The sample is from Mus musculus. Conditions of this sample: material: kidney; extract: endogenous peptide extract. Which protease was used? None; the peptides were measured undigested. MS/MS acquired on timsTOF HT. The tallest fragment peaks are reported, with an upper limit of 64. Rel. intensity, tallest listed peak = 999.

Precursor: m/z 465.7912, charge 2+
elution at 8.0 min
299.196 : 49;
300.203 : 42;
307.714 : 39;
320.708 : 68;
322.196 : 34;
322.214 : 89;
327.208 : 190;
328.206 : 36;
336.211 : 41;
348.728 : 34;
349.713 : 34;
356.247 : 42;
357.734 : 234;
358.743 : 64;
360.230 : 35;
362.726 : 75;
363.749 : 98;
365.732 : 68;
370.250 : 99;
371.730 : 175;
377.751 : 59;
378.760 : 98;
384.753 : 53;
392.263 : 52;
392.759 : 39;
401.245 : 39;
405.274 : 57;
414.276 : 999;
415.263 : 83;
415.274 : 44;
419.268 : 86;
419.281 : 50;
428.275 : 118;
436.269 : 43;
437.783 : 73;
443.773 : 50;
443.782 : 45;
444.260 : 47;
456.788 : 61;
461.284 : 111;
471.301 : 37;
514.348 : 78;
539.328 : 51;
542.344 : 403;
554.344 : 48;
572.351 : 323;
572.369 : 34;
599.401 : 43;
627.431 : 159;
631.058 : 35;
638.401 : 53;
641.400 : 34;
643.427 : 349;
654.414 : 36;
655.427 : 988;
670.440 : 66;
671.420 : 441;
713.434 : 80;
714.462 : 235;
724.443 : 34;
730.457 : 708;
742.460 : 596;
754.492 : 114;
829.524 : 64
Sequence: TVSRKVALG
Confidence in the match: very high, 99%
Calculated monoisotopic mass: 929.5658 Da
Explained intensity: 45%
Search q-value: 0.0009
Source protein: Collagen alpha-1(VI) chain (Col6a1, Q04857)
Residues: 1017-1025
Marked peaks: y6++ = 322.214, b6-H2O++ = 327.208, b6++ = 336.211, b7-H2O++ = 362.726, y7++ = 365.732, b7++ = 371.730, y8++ = 415.263, b8-H2O++ = 419.268, b8++ = 428.275, b4+ = 444.260, prec-H2O++ = 456.788, int. VSRK = 471.301, b5-H2O+ = 554.344, b5+ = 572.351, y6+ = 643.427, b6+ = 671.420, y7-NH3+ = 713.434, a7+ = 714.462, b7-H2O+ = 724.443, y7+ = 730.457, b7+ = 742.460, y8+ = 829.524